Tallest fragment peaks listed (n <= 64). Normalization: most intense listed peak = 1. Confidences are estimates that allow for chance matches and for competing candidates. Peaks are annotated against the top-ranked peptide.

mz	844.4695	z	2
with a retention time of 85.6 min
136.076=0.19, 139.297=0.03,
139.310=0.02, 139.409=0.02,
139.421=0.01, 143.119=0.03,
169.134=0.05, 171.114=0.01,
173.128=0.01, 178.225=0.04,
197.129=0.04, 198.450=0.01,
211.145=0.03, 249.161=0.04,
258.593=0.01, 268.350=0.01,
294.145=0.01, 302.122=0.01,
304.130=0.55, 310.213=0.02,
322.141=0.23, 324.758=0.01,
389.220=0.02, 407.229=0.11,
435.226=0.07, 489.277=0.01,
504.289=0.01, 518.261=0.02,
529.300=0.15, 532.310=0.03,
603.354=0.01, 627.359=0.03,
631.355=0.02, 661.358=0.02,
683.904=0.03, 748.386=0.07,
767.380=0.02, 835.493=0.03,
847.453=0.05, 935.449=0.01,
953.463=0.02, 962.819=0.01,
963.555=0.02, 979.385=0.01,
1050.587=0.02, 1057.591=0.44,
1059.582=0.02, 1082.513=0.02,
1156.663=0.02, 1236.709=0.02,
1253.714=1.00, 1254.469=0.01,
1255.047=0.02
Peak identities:
m/z 532.310: y5
m/z 661.358: y6
m/z 748.386: y7
m/z 847.453: y8
m/z 1057.591: y10
m/z 529.300: y10^2
m/z 1156.663: y11
m/z 1253.714: y12
m/z 627.359: y12^2
m/z 683.904: y13^2
m/z 322.141: b3
m/z 435.226: b4
m/z 304.130: b3-18
m/z 294.145: a3
m/z 407.229: a4
m/z 169.134: int(PV-28)
m/z 197.129: int(PV)
m/z 211.145: int(IP)
m/z 310.213: int(IPV)
m/z 136.076: immonium Y
Best match: GTYIPVPLVSELQSGK
Posterior probability: 99%
Monoisotopic mass: 1686.9192 Da
Precursor mass error: +3.1 ppm
Share of listed intensity explained: 84%
Cleavages seen: 8 of 15
Neutral mass: 1686.924 Da

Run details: Digest: trypsin. Peptides were fragmented with HCD and the spectra were recorded on Orbitrap Fusion Lumos.